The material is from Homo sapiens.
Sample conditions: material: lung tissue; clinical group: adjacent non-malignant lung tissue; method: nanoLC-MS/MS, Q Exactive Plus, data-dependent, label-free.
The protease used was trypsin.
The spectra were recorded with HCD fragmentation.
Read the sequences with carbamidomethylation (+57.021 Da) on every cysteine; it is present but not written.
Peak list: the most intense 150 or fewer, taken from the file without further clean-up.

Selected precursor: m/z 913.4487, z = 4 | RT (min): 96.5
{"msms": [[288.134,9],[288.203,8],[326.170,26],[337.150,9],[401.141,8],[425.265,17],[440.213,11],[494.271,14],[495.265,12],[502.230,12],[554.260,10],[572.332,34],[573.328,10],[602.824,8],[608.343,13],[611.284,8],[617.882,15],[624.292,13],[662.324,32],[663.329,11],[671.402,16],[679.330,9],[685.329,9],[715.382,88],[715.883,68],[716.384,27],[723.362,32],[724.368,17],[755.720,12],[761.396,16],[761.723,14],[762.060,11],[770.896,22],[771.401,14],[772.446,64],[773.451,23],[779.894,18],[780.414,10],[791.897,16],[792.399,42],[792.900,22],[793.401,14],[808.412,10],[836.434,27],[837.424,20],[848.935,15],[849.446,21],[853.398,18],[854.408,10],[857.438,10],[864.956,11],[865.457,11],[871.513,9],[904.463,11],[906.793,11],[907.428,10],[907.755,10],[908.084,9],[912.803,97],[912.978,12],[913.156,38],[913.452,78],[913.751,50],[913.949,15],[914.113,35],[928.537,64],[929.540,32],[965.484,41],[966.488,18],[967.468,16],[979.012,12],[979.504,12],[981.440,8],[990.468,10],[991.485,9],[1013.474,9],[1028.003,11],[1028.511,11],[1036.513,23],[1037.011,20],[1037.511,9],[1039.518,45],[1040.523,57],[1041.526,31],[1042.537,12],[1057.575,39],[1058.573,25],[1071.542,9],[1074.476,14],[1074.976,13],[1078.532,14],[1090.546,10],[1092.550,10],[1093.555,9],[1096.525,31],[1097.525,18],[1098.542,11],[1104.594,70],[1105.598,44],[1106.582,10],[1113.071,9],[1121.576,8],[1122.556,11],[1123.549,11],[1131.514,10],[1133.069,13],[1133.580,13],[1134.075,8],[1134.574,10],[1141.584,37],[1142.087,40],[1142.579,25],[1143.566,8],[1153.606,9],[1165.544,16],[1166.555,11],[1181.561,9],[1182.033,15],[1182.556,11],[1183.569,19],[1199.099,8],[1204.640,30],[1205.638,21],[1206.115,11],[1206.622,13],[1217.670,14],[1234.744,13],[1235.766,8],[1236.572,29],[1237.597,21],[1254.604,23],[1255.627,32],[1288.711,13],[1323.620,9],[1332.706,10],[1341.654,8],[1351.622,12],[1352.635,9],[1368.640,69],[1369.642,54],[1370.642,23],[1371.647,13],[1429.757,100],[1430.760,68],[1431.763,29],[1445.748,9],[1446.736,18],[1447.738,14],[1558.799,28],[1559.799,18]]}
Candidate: GMNALHVLEMSANPLDNNGIEPGAFEGVTVFHIR selected as M+1
How sure: favoured
Other possibilities: GMNALHVLEMSAN[+0.9840]PLDNNGIEPGAFEGVTVFHIR (outside chance)
Deamidation and a 13C precursor both add about 1 Da.
Species: Homo sapiens
Annotation for the first candidate: 288.203 is y(2) | 326.170 is PLD internal | 401.141 is DNNG internal | 425.265 is y(3) | 440.213 is NPLD internal | 502.230 is PGAFE internal | 554.260 is PLDNN internal | 572.332 is y(4) | 602.824 is y(10)^2 | 624.292 is b(6) | 671.402 is y(5) | 715.382 is y(13)^2 | 715.883 is y(13)^2 13C | 716.384 is y(13)^2 13C2 | 723.362 is b(7) | 724.368 is b(7) 13C | 761.396 is y(21)^3 | 770.896 is y(14)-H2O^2 | 771.401 is y(14)-H2O^2 13C | 772.446 is y(6) | 773.451 is y(6) 13C | 779.894 is y(14)^2 | 836.434 is b(8) | 864.956 is y(16)^2 | 865.457 is y(16)^2 13C | 871.513 is y(7) | 928.537 is y(8) | 929.540 is y(8) 13C | 965.484 is b(9) | 966.488 is b(9) 13C | 979.012 is y(18)^2 | 981.440 is b(19)-NH3^2 | 1028.003 is y(19)-NH3^2 | 1028.511 is y(19)-NH3^2 13C | 1036.513 is y(19)^2 | 1037.011 is y(19)^2 13C | 1037.511 is y(19)^2 13C2 | 1057.575 is y(9) | 1058.573 is y(9) 13C | 1078.532 is b(10)-H2O | 1096.525 is b(10) | 1097.525 is b(10) 13C | 1133.069 is y(21)-NH3^2 | 1133.580 is y(21)-NH3^2 13C | 1134.075 is y(21)-NH3^2 13C2 | 1134.574 is y(21)-NH3^2 13C3 | 1141.584 is y(21)^2 | 1142.087 is y(21)^2 13C | 1142.579 is y(21)^2 13C2 | 1165.544 is b(11)-H2O | 1166.555 is b(11)-H2O 13C | 1183.569 is b(11) | 1204.640 is y(10) | 1205.638 is y(10) 13C | 1236.572 is b(12)-H2O | 1254.604 is b(12) | 1332.706 is y(12) | 1351.622 is b(13)-NH3 | 1352.635 is b(13)-NH3 13C | 1368.640 is b(13) | 1369.642 is b(13) 13C | 1370.642 is b(13) 13C2 | 1371.647 is b(13) 13C3 | 1429.757 is y(13) | 1430.760 is y(13) 13C | 1431.763 is y(13) 13C2 | 1558.799 is y(14) | 1559.799 is y(14) 13C